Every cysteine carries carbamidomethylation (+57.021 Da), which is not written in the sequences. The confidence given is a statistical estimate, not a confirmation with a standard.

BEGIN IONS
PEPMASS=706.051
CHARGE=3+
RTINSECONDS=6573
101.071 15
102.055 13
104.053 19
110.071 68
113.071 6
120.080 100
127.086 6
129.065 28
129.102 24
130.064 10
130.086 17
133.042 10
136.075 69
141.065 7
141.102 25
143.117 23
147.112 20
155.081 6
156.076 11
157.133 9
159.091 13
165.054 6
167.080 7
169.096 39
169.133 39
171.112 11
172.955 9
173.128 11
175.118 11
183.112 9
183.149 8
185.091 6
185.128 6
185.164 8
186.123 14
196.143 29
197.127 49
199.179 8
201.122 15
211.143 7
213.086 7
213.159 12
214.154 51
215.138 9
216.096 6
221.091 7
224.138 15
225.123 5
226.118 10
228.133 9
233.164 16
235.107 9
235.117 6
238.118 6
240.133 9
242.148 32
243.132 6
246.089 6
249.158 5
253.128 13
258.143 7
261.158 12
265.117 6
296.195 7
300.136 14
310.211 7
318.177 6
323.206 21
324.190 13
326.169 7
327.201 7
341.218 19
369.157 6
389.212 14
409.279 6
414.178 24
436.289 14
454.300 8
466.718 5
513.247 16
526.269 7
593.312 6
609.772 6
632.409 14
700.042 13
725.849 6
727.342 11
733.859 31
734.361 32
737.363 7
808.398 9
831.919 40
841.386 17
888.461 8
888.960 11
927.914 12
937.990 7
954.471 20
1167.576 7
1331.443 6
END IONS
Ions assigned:
101.071 a1
104.053 imm. M
110.071 imm. H
129.102 y1-H2O
130.086 y1-NH3
147.112 y1
214.154 a2
224.138 b2-H2O
225.123 b2-NH3
242.148 b2
261.158 y2
300.136 internal-PAM
310.211 internal-VLP
318.177 y3
323.206 b3-H2O
324.190 b3-NH3
327.201 internal-NVI
341.218 b3
389.212 y4
409.279 internal-VLPV
414.178 internal-PAMN
436.289 b4-H2O
454.300 b4
513.247 internal-PAMNV
526.269 y5
632.409 b6-H2O
700.042 precursor-H2O^3
727.342 y8
733.859 y15^2
734.361 y15^2 M+1
831.919 y17^2
841.386 y9
888.461 y18^2
888.960 y18^2 M+1
937.990 y19^2
954.471 y10
1167.576 y12
Proposed peptide: QIVLPVPAMNVINGGSHAGNK 0.99
Modifications: none
Molecular formula: C92H154N28O27S
Bonds covered: 13 of 20

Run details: Sample species: Brugia malayi. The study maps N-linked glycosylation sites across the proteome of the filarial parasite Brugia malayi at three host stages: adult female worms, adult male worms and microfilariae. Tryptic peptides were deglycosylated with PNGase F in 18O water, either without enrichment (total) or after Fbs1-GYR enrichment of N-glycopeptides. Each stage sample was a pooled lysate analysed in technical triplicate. Conditions of this sample: material: microfilariae; time: microfilariae; treatment: PNGase F deglycosylation in 18O water; extract: total tryptic peptides (no enrichment). Proteins were proteolysed with trypsin. MS2 spectra: HCD, acquired on Q Exactive.